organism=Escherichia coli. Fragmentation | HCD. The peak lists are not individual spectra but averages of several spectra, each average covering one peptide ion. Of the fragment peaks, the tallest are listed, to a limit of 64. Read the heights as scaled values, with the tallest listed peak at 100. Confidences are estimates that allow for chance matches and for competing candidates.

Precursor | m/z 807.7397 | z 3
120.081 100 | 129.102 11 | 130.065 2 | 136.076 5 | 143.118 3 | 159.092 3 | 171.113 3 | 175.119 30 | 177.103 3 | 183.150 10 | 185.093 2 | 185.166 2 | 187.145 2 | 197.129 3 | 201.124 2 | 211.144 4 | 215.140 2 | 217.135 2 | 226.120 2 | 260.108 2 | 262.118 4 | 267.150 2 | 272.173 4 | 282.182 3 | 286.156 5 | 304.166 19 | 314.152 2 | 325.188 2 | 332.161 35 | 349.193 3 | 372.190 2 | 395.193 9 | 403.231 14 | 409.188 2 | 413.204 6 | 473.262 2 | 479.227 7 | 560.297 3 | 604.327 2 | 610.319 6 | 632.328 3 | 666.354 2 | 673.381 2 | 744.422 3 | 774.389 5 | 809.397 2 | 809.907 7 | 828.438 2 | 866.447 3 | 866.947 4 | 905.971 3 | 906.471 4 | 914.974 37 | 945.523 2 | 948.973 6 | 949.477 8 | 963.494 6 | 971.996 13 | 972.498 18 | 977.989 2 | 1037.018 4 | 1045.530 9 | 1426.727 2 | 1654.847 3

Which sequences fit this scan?
(fo)-VGFFNPIASEKEEGTRLDLDR
Assignment confidence: 0.99

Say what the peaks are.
{"imm F": 120.081, "y1+": 175.119, "internal-PI-CO": 183.150, "b2+": 185.093, "internal-PI": 211.144, "internal-FN": 262.118, "internal-PIA": 282.182, "a3+": 304.166, "b3-H2O+": 314.152, "internal-NPI": 325.188, "b3+": 332.161, "y3+": 403.231, "internal-FFN": 409.188, "y8++": 473.262, "b4+": 479.227, "y11++": 666.354, "y13++": 774.389, "y14++": 809.907, "y15++": 866.447, "y15++ iso1": 866.947, "y16-H2O++": 905.971, "y16-NH3++": 906.471, "y16++": 914.974, "y17++": 971.996, "y17++ iso1": 972.498, "y18-NH3++": 1037.018, "y18++": 1045.530}

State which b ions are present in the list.
b2, b3 and b4.

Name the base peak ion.
You are looking at imm F at m/z 120.081, which corresponds to the immonium ion of phenylalanine.